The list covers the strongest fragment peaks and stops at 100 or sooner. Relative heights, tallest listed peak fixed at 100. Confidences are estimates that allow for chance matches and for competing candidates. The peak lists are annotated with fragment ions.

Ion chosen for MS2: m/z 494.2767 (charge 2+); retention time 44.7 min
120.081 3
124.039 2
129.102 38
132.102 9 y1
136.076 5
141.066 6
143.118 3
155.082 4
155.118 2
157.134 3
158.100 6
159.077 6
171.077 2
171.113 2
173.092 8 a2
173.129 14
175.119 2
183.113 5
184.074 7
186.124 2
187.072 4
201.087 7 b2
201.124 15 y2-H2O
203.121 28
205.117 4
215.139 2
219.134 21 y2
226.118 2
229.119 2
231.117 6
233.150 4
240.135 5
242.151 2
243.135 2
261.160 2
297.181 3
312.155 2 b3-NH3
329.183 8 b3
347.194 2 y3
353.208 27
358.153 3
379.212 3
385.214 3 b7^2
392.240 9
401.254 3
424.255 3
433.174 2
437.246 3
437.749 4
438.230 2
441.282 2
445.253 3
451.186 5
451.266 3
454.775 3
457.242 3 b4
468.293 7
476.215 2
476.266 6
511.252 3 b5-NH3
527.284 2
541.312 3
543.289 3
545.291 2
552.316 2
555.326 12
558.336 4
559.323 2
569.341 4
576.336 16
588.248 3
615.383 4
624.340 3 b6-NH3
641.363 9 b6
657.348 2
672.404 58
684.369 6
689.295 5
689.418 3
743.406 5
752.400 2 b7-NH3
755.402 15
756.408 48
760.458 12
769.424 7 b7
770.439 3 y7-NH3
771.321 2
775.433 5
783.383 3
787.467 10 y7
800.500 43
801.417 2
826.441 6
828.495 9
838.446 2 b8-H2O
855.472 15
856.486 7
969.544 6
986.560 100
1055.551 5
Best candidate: AEKQALQSL
Conf.: 90%
Not ruled out: -
Calculated monoisotopic mass: 986.5397 Da
Mass error: -0.8 ppm
Bonds covered: 6 of 8
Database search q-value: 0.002
Protein: Sorting nexin-19 (SNX19, Q92543)

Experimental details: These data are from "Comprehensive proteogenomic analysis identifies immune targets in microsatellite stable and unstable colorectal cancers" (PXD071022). The sample comes from Homo sapiens. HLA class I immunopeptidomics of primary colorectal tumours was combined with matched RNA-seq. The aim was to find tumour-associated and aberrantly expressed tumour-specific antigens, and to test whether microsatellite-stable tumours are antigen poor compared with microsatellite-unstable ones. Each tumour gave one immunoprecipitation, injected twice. Experimental condition: material: primary tumor tissue (colon); clinical group: colorectal adenocarcinoma; extract: HLA class I peptides (W6/32 immunoprecipitation). Protease: none. Mass spectrometer: Orbitrap Ascend.